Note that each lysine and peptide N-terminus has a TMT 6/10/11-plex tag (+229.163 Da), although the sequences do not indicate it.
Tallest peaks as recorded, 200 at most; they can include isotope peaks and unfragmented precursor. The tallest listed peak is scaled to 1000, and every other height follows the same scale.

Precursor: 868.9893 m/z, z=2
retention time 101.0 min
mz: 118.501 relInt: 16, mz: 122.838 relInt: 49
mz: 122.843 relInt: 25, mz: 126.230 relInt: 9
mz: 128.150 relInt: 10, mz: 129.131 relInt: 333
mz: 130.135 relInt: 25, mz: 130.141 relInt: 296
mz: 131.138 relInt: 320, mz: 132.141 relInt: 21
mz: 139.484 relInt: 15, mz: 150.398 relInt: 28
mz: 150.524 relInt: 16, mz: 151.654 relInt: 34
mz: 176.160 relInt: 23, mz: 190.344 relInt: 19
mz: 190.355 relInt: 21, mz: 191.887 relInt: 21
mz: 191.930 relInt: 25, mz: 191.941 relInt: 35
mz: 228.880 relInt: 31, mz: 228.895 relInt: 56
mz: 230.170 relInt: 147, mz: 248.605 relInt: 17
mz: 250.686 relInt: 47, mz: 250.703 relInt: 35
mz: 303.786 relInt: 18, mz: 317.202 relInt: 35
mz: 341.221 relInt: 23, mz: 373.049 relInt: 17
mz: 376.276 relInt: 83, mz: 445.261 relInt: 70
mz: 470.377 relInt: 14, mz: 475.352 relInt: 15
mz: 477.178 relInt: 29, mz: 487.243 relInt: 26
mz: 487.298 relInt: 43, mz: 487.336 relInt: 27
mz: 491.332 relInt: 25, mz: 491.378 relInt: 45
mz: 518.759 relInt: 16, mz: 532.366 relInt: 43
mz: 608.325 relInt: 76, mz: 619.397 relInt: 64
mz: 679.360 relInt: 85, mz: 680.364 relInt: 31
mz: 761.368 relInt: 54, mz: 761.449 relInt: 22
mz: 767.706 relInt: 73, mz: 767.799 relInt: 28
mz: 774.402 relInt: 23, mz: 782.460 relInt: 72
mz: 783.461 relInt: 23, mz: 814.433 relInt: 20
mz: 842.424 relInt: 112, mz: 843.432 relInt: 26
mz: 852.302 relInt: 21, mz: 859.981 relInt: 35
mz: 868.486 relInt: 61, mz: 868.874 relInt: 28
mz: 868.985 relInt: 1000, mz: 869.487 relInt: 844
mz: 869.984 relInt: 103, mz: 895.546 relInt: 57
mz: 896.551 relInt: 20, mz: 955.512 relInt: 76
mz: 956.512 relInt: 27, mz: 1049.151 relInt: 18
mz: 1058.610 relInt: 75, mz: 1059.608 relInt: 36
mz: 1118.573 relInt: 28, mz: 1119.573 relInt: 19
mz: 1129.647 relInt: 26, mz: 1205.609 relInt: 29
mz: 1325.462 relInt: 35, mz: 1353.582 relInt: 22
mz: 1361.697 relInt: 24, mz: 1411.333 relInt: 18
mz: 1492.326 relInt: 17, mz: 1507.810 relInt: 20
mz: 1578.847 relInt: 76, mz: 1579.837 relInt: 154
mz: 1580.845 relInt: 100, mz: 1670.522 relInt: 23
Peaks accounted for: 868.985 is p²⁺; 869.487 is p²⁺ 13C; 129.131 is reporter; 131.138 is reporter; 130.141 is reporter; 230.170 is tag ion; 842.424 is b5; 869.984 is p²⁺ 13C2; 679.360 is b4; 376.276 is y1; 955.512 is b6; 608.325 is b3; 1058.610 is y7; 782.460 is y5; 445.261 is b2; 619.397 is y4; 895.546 is y6; 532.366 is y3; 1059.608 is y7 13C; 859.981 is p-H2O²⁺; 317.202 is b1; 680.364 is b4 13C; 1205.609 is b8; 1118.573 is b7; 956.512 is b6 13C; 843.432 is b5 13C; 1129.647 is y8; 130.135 is reporter; 1361.697 is b10; 783.461 is y5 13C; 132.141 is reporter 13C; 896.551 is y6 13C; 814.433 is a5; 1119.573 is b7 13C
Best match: SQYAYLYSGVK
Est. probability: 99%
PTMs: only the fixed ones | Theoretical neutral mass: 1735.9551 Da | Explained intensity: 73% | Bonds covered: 9 of 10 | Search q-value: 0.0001 | Measured neutral mass: 1735.964 Da | Order taken from the database: G9-V10

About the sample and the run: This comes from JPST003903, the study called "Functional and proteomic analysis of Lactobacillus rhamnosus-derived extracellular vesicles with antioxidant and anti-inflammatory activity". Source organism: Lacticaseibacillus rhamnosus. The study compares the proteomes of naturally secreted extracellular vesicles (EVs) and artificially generated cell-derived vesicles (CDVs) from a water kefir isolate of Lactobacillus rhamnosus. The vesicle types were also compared in antioxidant and anti-inflammatory cell assays. Six samples were TMT 6-plex labelled and pooled into one LC-MS/MS run. Experimental condition: strain: BS-Pro-8 (KCTC 15876BP); material: bacterial vesicles (extracellular vesicles and cell-derived vesicles, pooled); method: TMT 6-plex, nano-LC C18, Orbitrap Exploris 480; tmt channels: extracellular vesicles and cell-derived vesicles. The protease here was trypsin. The technique used to fragment the peptides was HCD.